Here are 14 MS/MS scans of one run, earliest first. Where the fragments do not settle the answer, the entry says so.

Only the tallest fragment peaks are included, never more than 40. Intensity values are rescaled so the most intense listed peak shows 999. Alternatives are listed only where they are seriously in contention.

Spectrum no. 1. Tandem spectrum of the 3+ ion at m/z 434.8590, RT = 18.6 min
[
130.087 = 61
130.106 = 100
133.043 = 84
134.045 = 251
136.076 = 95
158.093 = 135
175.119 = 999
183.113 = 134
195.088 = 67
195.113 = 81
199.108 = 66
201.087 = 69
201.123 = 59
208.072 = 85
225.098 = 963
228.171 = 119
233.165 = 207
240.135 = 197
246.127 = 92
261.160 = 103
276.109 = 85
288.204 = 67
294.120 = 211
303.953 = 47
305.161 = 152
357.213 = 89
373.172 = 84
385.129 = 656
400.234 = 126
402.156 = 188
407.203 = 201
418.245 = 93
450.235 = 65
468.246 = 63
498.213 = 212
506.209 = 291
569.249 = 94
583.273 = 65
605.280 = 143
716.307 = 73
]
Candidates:
1. SHC(cam)IAEVKEDD (0.99)
Mods: carbamidomethylation on C3; Protein's organism: Equus caballus; Peptide ends: one end was not made by the enzyme
Fragment assignments: {"133.043": "immonium C(cam)", "134.045": "y1", "225.098": "b2", "357.213": "internal EVK", "373.172": "internal KED", "385.129": "b3", "498.213": "b4", "506.209": "y4", "569.249": "b5", "605.280": "y5", "716.307": "y6-H2O"}

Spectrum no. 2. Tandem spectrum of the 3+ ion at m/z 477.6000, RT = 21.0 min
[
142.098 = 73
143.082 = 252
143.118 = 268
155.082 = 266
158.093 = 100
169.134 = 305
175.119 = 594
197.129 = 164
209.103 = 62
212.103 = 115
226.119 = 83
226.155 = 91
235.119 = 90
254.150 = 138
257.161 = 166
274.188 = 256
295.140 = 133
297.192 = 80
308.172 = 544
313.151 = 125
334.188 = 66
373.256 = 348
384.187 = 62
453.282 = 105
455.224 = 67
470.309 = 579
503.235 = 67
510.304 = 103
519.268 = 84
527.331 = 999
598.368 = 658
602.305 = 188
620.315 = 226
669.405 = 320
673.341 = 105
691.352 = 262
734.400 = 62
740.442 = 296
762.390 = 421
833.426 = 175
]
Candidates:
1. VAHPNTAAAAGPVVR (0.99)
Mods: none; Protein's organism: Equus caballus
Fragment assignments: {"143.082": "internal AA", "143.118": "a2", "155.082": "internal GP", "158.093": "y1-NH3", "169.134": "internal PV-CO", "175.119": "y1", "197.129": "internal PV", "209.103": "internal AH", "212.103": "internal PN", "226.119": "internal AGP", "235.119": "internal HP", "254.150": "internal GPV", "257.161": "y2-NH3", "274.188": "y2", "295.140": "internal PNT-H2O", "308.172": "b3", "313.151": "internal PNT", "373.256": "y3", "384.187": "internal PNTA", "453.282": "y4-NH3", "455.224": "internal PNTAA", "470.309": "y4", "510.304": "y5-NH3", "519.268": "b5", "527.331": "y5", "598.368": "y6", "602.305": "b6-H2O", "620.315": "b6", "669.405": "y7", "673.341": "b7-H2O", "691.352": "b7", "734.400": "a8", "740.442": "y8", "762.390": "b8", "833.426": "b9"}

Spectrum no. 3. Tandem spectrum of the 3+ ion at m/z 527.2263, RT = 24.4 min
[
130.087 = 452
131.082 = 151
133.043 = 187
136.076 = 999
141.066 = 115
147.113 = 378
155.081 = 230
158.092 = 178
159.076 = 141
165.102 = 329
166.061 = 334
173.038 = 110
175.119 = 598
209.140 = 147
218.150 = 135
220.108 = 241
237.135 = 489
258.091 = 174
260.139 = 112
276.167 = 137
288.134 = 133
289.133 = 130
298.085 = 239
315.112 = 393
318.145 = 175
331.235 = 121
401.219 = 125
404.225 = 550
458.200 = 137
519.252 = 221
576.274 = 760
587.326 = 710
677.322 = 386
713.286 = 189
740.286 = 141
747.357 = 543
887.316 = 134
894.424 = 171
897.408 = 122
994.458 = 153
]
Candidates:
1. C(pyrocam)GPC(cam)KPGYTGDQTR (0.70)
2. something else (0.30)
Fragment assignments: {"131.082": "internal TG-CO", "133.043": "immonium C(cam)", "136.076": "immonium Y", "141.066": "internal TG-H2O", "155.081": "internal GP", "158.092": "y1-NH3", "159.076": "internal TG", "173.038": "a2", "175.119": "y1", "258.091": "internal PC(cam)", "276.167": "y2", "289.133": "internal C(cam)K", "298.085": "b3", "315.112": "internal GPC(cam)", "318.145": "internal PGY", "404.225": "y3", "519.252": "y4", "576.274": "y5", "677.322": "y6", "740.286": "b7", "897.408": "y8", "994.458": "y9"}

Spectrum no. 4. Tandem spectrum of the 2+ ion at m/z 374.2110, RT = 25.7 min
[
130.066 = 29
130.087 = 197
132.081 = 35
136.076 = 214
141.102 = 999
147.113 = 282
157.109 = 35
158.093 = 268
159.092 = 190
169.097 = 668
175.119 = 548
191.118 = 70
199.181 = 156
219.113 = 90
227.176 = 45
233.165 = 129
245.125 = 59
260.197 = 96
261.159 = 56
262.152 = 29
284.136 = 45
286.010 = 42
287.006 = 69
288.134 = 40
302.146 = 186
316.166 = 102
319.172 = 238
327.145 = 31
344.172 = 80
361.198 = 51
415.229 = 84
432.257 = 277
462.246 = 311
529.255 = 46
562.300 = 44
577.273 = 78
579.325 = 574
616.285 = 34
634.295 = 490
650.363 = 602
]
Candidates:
1. PAFIGSR (0.98)
Mods: none; Protein's organism: Equus caballus
Fragment assignments: {"141.102": "a2", "157.109": "y1-H2O", "158.093": "y1-NH3", "169.097": "b2", "175.119": "y1", "191.118": "internal AF-CO", "219.113": "internal AF", "233.165": "internal FI-CO", "245.125": "y2-NH3", "261.159": "internal FI", "262.152": "y2", "302.146": "y3-NH3", "316.166": "b3", "319.172": "y3", "415.229": "y4-NH3", "432.257": "y4", "562.300": "y5-NH3", "579.325": "y5", "650.363": "y6"}

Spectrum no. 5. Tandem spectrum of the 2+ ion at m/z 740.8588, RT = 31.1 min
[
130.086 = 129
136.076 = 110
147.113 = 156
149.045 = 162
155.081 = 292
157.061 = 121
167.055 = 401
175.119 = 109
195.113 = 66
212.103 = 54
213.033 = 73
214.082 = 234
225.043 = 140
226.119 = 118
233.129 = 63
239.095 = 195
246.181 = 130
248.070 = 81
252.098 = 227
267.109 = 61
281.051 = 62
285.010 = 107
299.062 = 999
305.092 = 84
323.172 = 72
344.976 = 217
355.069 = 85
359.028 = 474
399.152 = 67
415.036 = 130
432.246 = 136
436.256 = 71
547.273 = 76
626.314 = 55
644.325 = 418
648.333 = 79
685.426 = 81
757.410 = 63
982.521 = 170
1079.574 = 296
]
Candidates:
1. SC(cam)GPPPQLPN(deam)GEVK (0.99)
Mods: carbamidomethylation on C2 and deamidation on N10; Protein's organism: Equus caballus
Fragment assignments: {"130.086": "y1-NH3", "147.113": "y1", "246.181": "y2", "248.070": "b2", "305.092": "b3", "323.172": "internal PPQ", "399.152": "internal PN(deam)GE", "432.246": "y4", "436.256": "internal PPQL", "547.273": "y5", "626.314": "y6-H2O", "644.325": "y6", "648.333": "internal PPQLPN(deam)", "757.410": "y7", "982.521": "y9", "1079.574": "y10"}

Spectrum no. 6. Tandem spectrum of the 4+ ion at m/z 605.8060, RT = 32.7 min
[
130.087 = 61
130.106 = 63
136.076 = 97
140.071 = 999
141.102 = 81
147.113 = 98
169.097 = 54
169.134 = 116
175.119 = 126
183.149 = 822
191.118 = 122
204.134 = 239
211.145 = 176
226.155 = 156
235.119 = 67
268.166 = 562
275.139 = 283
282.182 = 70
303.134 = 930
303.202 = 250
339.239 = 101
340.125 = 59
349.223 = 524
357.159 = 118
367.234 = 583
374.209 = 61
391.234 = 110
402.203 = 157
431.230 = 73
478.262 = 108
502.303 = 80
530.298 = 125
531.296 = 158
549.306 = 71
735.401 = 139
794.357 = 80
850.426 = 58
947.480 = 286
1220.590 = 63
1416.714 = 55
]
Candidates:
1. PIAFSDHVHPVC(cam)LPDKETTTR (0.90)
Mods: carbamidomethylation on C12; Protein's organism: Equus caballus
Fragment assignments: {"175.119": "y1", "183.149": "a2", "211.145": "b2", "282.182": "b3", "340.125": "internal SDH", "357.159": "internal PVC(cam)", "478.262": "y4", "735.401": "y6", "850.426": "y7", "947.480": "y8", "1220.590": "y10", "1416.714": "y12"}

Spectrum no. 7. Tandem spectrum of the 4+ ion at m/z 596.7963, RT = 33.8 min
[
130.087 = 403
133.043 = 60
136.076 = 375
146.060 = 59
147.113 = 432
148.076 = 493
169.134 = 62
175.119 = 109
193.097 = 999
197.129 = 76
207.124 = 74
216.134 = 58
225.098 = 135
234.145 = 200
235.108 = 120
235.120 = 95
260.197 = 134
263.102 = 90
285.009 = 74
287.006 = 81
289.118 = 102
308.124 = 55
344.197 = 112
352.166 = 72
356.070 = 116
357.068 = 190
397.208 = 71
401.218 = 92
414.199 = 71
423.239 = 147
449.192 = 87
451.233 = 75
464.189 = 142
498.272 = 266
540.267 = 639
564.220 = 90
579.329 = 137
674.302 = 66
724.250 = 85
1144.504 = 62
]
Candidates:
1. (cam)-YSHYNERDEIPHNDIALLK (0.25)
2. something else (0.75)
Fragment assignments: {"130.087": "y1-NH3", "136.076": "immonium Y", "147.113": "y1", "193.097": "a1", "260.197": "y2", "308.124": "b2", "414.199": "internal NDIA", "464.189": "internal PHND"}

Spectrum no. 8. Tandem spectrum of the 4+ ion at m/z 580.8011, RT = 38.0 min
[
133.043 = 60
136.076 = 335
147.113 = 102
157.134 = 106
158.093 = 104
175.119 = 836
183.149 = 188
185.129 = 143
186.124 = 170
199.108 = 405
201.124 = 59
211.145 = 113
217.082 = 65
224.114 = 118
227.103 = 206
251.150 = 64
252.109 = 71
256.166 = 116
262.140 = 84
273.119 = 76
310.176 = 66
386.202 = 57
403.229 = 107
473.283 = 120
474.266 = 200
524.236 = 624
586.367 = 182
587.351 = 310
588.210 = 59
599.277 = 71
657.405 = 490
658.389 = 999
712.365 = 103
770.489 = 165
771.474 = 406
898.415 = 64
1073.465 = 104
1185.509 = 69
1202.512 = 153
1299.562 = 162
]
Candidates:
1. LPESERLPC(cam)SENHLALALN(deam)R (0.85)
2. something else (0.15)
Mods: carbamidomethylation on C9 and deamidation on N19; Protein's organism: Equus caballus
Fragment assignments: {"133.043": "immonium C(cam)", "157.134": "internal LA-CO", "158.093": "y1-NH3", "175.119": "y1", "183.149": "a2", "185.129": "internal LA", "199.108": "internal PE-CO", "211.145": "b2", "217.082": "internal ES", "224.114": "internal NH-CO", "227.103": "internal PE", "251.150": "internal HL", "252.109": "internal NH", "256.166": "internal ALA", "273.119": "y2-NH3", "386.202": "y3-NH3", "403.229": "y3", "474.266": "y4", "587.351": "y5", "588.210": "internal PC(cam)SEN", "599.277": "internal PESER", "658.389": "y6", "712.365": "b6", "771.474": "y7"}

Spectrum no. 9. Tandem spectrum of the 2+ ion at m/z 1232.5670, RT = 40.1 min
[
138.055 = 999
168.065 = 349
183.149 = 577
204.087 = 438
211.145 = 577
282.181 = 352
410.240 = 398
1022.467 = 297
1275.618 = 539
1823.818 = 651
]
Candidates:
1. PLAQC(cam)APGSC(cam)FPGVAC(cam)TQTASGAR (0.90)
Mods: carbamidomethylation on C5, carbamidomethylation on C10 and carbamidomethylation on C16; Protein's organism: Equus caballus
Fragment assignments: {"183.149": "a2", "211.145": "b2", "282.181": "b3", "410.240": "b4", "1022.467": "y10", "1275.618": "y13", "1823.818": "y18"}

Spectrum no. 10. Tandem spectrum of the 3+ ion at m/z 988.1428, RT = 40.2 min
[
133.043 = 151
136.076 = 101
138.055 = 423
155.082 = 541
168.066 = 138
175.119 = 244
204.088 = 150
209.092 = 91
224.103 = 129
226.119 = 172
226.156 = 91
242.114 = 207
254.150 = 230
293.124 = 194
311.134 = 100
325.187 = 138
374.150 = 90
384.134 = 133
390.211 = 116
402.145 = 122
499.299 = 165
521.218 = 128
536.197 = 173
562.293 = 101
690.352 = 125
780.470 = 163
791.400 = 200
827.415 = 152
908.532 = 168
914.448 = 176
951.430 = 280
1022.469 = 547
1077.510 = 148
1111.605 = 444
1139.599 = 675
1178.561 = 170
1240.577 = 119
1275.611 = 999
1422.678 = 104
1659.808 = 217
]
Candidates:
1. (cam)-VSVRPLAQC(cam)APGSC(cam)FPGVAC(cam)TQTASGAR (0.75)
2. something else (0.25)
Fragment assignments: {"133.043": "immonium C(cam)", "155.082": "internal PG", "175.119": "y1", "224.103": "internal PGS-H2O", "226.119": "b2-H2O", "242.114": "internal PGS", "254.150": "internal PGV", "325.187": "b3-H2O", "390.211": "y4", "402.145": "internal PGSC(cam)", "499.299": "b4", "562.293": "y6", "690.352": "y7", "780.470": "b7", "791.400": "y8", "908.532": "b8", "951.430": "y9", "1022.469": "y10", "1077.510": "b20-H2O^2", "1111.605": "a10", "1139.599": "b10", "1178.561": "y12", "1275.611": "y13", "1422.678": "y14"}

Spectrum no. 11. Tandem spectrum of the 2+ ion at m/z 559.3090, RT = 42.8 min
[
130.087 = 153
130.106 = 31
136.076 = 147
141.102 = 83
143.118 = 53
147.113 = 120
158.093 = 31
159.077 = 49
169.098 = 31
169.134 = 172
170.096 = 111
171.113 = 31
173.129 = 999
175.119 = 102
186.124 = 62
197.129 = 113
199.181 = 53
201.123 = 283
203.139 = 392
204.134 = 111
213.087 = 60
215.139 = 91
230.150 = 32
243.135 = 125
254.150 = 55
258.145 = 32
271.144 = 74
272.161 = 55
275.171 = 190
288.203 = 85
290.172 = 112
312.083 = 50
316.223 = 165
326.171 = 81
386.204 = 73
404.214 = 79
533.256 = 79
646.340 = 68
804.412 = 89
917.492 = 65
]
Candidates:
1. SLLGTLEEAK(cam) (0.60)
2. something else (0.40)
Fragment assignments: {"143.118": "internal LG-CO", "159.077": "internal GT", "171.113": "internal LG", "173.129": "a2", "186.124": "y1-H2O", "197.129": "internal TL-H2O", "201.123": "b2", "204.134": "y1", "215.139": "internal TL", "243.135": "internal LE", "254.150": "internal LGT-H2O", "258.145": "y2-NH3", "272.161": "internal LGT", "275.171": "y2", "386.204": "y3-H2O", "404.214": "y3", "533.256": "y4", "646.340": "y5", "804.412": "y7", "917.492": "y8"}

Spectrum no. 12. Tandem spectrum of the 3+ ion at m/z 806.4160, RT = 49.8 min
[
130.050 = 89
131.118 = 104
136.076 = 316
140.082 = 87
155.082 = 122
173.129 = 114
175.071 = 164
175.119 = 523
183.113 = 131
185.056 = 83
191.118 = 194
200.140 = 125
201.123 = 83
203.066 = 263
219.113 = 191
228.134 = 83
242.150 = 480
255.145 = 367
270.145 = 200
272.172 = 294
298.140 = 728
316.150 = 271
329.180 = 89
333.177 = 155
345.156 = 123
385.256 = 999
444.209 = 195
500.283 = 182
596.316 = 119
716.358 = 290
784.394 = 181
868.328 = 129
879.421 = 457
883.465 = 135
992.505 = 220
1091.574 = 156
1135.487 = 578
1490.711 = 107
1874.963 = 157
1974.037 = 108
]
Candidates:
1. DSLQVSTPLRNN(deam)VIYSEDLPR (0.45)
2. DSLQVSTPLRN(deam)NVIYSEDLPR (0.30)
3. DSLQVSTPLR(cit)NNVIYSEDLPR (0.20)
The peaks do not settle the modification site.
Protein's organism: Equus caballus
Fragment assignments for the first candidate: {"136.076": "immonium Y", "173.129": "internal SL-CO", "175.071": "a2", "175.119": "y1", "183.113": "internal SL-H2O", "185.056": "b2-H2O", "200.140": "internal QV-CO", "201.123": "internal SL", "203.066": "b2", "228.134": "internal QV", "242.150": "internal LQ", "255.145": "y2-NH3", "272.172": "y2", "298.140": "b3-H2O", "316.150": "b3", "329.180": "internal SLQ", "385.256": "y3", "444.209": "b4", "500.283": "y4", "596.316": "internal PLRNN(deam)", "716.358": "y6", "879.421": "y7", "992.505": "y8", "1091.574": "y9", "1874.963": "y16", "1974.037": "y17"}

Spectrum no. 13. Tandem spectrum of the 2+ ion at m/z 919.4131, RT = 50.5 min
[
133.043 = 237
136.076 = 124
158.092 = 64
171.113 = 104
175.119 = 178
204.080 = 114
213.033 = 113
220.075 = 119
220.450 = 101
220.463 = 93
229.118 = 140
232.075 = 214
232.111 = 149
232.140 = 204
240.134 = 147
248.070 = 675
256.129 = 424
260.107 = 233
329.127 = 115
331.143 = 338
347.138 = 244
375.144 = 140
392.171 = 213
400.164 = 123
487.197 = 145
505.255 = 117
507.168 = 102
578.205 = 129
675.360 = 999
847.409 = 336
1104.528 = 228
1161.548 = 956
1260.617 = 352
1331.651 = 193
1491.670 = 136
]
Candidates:
1. SC(cam)VC(cam)AVGWAGN(deam)GLLC(cam)GR (0.98)
Mods: carbamidomethylation on C2, carbamidomethylation on C4, deamidation on N11 and carbamidomethylation on C15; Protein's organism: Equus caballus
Fragment assignments: {"133.043": "immonium C(cam)", "158.092": "y1-NH3", "171.113": "internal AV", "175.119": "y1", "204.080": "internal C(cam)A-CO", "220.075": "a2", "232.075": "internal C(cam)A", "232.111": "internal C(cam)V-CO", "232.140": "y2", "248.070": "b2", "260.107": "internal C(cam)V", "329.127": "b3-H2O", "331.143": "internal VC(cam)A", "347.138": "b3", "375.144": "y3-NH3", "392.171": "y3", "505.255": "y4", "507.168": "b4", "578.205": "b5", "675.360": "y6", "847.409": "y8", "1104.528": "y10", "1161.548": "y11", "1260.617": "y12", "1331.651": "y13", "1491.670": "y14"}

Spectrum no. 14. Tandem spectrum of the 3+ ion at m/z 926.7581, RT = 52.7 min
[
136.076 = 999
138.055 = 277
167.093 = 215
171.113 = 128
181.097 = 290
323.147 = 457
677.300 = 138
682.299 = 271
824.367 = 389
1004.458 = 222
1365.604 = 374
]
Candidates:
1. (cam)-HQPQEFPTYVEPTNEEIC(cam)EAFR (0.35)
2. H(cam)QPQEFPTYVEPTNEEIC(cam)EAFR (0.05)
3. something else (0.60)
The peaks do not settle the modification site.
Fragment assignments for the first candidate: {"136.076": "immonium Y", "167.093": "a1", "323.147": "b2", "677.300": "b5", "682.299": "y5", "824.367": "b6", "1004.458": "b8-H2O", "1365.604": "y11"}

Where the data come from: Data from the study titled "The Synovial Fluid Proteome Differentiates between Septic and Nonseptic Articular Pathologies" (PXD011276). Organism: Equus caballus. The study profiles the equine synovial fluid proteome to find protein markers that separate septic from non-septic joint disease, and osteoarthritis from osteochondrosis. Synovial fluid from clinically diagnosed horses and from healthy abattoir joints was compared by label-free quantitative proteomics. The runs here cover the healthy, osteoarthritis and osteochondrosis groups. Sample details: material: synovial fluid; health: osteochondrosis; extract: ProteoMiner low-abundance protein enrichment, on-bead tryptic digest. Peptides were produced with trypsin as the protease. Source instrument: Q Exactive.